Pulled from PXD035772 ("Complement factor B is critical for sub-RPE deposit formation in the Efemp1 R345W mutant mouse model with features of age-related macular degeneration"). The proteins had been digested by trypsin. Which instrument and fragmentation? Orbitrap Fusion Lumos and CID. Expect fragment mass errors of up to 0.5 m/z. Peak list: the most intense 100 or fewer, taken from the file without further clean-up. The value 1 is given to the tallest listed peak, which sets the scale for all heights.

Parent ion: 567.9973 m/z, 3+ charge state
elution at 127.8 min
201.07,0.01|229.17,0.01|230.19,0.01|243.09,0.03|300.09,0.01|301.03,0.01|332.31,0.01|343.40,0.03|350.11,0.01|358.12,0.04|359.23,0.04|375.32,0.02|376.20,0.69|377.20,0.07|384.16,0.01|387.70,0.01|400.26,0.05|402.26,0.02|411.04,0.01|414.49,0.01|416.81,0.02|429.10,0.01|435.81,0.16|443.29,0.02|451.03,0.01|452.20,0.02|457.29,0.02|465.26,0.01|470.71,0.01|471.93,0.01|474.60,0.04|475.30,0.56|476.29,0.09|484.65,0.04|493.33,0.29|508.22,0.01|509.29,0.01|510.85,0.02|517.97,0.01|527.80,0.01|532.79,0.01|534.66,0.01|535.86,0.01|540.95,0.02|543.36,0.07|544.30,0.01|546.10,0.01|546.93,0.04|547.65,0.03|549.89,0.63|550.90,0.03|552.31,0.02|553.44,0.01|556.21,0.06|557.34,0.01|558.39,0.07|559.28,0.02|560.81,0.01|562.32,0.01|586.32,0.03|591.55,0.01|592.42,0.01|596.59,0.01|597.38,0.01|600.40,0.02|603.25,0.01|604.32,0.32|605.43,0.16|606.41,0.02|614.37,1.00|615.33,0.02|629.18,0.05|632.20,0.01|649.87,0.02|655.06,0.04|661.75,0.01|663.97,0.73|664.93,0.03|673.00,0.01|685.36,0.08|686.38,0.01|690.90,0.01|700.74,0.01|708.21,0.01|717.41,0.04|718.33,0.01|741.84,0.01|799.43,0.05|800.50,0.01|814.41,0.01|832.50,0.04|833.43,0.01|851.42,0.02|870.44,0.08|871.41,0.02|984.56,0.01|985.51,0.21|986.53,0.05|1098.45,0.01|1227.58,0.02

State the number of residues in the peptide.
Peptide length = 12 residues.

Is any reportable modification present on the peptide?
Yes. On the peptide: a TMT 6/10/11-plex tag on the N-terminus and a TMT 6/10/11-plex tag on K12.

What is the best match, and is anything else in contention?
(tmt)-ALEAANADLEVK(tmt)
Reliability: 0.99

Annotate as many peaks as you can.
ion	m/z
y1	376.20
y1 M+1	377.20
b6^2+	400.26
b7^2+	435.81
y2	475.30
y2 M+1	476.29
b8^2+	493.33
b9-H2O^2+	540.95
b3	543.36
b3 M+1	544.30
b9^2+	549.89
y3	604.32
y3 M+1	605.43
b4 or b10^2+	614.37
b11^2+	663.97
b5	685.36
b5 M+1	686.38
y4	717.41
y4 M+1	718.33
b6	799.43
b6 M+1	800.50
y5	832.50
y5 M+1	833.43
b7	870.44
b7 M+1	871.41
b8	985.51
b8 M+1	986.53
b10	1227.58

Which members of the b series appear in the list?
b3, b5, b6, b7, b8, b9, b10 and b11.

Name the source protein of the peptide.
Keratin, type I cytoskeletal 13 (Krt13, P08730), residues 116 to 127.

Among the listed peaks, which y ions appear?
y1, y2, y3, y4 and y5.